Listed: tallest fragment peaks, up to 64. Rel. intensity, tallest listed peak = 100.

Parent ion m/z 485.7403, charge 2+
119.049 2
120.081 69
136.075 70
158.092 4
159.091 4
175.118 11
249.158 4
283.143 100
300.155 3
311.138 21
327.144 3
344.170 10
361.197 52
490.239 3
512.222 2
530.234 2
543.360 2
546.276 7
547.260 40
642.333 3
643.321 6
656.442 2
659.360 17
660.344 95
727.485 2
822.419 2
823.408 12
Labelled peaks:
ion	m/z
immonium F	120.081
immonium Y	136.075
y1-NH3	158.092
immonium W	159.091
y1	175.118
a2	283.143
int(LGQ[Deamidated])	300.155
b2	311.138
y2-NH3	344.170
y2	361.197
y3	490.239
y4-NH3	530.234
y4	547.260
y5-NH3	643.321
y5	660.344
y6	823.408
Best match: FYLGQ[Deamidated]WR
Est. probability: 99%
Mods: deamidation on Q5; Molecular formula: C48H63N11O11; Precursor mass error: -4.9 ppm; Share of listed intensity explained: 92%; Bonds covered: 6 of 6; Source protein: TM2 domain-containing protein 3 (TM2D3, Q9BRN9); Precursor neutral mass: 969.466 Da; Order not shown by the fragments: none

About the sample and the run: The analysed material came from Homo sapiens. Enzyme used for proteolysis: trypsin. Fragmentation method: HCD.